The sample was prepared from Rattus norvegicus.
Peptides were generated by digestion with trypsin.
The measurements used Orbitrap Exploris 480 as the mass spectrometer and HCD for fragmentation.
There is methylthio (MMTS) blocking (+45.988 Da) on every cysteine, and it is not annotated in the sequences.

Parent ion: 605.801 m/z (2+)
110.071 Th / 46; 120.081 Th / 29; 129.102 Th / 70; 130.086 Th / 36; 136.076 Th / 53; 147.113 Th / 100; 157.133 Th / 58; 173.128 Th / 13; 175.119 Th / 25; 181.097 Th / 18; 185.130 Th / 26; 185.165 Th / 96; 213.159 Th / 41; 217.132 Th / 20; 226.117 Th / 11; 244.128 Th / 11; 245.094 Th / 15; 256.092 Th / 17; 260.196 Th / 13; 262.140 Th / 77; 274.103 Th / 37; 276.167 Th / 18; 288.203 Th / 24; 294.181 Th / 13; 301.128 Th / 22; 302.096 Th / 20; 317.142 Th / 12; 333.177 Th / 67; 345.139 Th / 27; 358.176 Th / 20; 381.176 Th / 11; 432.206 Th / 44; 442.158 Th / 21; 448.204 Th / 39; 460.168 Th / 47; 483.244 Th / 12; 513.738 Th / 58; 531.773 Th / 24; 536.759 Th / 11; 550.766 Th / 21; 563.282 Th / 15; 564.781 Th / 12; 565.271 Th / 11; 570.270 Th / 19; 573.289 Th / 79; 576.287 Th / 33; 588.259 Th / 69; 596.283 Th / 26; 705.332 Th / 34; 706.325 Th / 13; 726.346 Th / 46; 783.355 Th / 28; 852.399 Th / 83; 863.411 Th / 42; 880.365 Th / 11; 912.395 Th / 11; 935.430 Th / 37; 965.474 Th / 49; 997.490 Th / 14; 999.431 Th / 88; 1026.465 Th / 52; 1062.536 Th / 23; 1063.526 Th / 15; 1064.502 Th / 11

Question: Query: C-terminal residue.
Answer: Lysine [K].

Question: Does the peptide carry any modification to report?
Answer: No.

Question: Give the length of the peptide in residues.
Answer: Its length is 10 residues.

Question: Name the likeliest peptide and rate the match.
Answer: AIYHYMEGVK
Match confidence: secure

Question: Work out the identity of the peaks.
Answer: immonium H (110.07), y1-H2O (129.10), y1-NH3 (130.09), immonium Y (136.08), y1 (147.11), a2 (157.13), b2 (185.13), b6-H2O++ (381.18), y7++ (432.21), y8++ (513.74), y5 (563.28), y9++ (570.27), y6 (726.35), y7 (863.41), y8 (1026.47), b9 (1064.50)

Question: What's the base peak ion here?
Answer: The ion y1 accounts for m/z 147.113: the last residue (K), charge 1+.

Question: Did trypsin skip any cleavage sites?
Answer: No, none.